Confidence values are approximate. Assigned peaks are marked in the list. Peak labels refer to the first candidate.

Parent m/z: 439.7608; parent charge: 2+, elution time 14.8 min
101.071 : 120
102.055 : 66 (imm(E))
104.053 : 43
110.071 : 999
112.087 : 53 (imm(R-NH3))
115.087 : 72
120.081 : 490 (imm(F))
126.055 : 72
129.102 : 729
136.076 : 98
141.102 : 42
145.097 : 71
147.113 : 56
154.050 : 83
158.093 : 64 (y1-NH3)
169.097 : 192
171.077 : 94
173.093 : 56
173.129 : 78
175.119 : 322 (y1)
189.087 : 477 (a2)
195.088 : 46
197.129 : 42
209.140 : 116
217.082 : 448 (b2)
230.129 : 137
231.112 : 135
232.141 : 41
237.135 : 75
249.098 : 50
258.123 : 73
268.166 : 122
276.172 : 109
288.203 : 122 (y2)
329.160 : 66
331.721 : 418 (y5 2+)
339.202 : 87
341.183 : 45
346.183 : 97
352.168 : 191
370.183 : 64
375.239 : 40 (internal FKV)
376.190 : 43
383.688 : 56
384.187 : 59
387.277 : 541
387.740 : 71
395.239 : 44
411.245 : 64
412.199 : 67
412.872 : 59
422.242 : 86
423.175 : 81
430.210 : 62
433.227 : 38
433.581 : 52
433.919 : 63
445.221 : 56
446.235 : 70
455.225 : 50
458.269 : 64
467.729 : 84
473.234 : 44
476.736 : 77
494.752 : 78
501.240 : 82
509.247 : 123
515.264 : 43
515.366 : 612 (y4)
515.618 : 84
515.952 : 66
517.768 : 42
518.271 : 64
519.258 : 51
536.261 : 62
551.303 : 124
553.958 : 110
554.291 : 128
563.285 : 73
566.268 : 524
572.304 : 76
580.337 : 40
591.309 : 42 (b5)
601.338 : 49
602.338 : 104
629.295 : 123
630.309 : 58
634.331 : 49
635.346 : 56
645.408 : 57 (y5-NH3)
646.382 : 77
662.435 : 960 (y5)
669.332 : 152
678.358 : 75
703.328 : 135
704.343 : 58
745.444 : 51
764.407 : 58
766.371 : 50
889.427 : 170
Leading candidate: SEFKVIR
How sure: 0.99
Other possibilities: none found
Mods: none
Theoretical neutral mass: 877.5022 Da
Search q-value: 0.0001
Source protein: ATP-dependent DNA helicase RecQ (Amuc_1710, B2UMH2)
Residues: 2-8
Protein's organism: Akkermansia muciniphila
Residues whose order the peaks leave open: S1-E2, K4-V5

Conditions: The material is from Akkermansia muciniphila ATCC BAA-835. Experimental condition: strain: MucT (ATCC BAA-835); material: cells; medium: basal medium; treatment: vehicle control; time: 21 h. The protease used was trypsin. Fragmentation was carried out by HCD, with Orbitrap Exploris 480 as the instrument.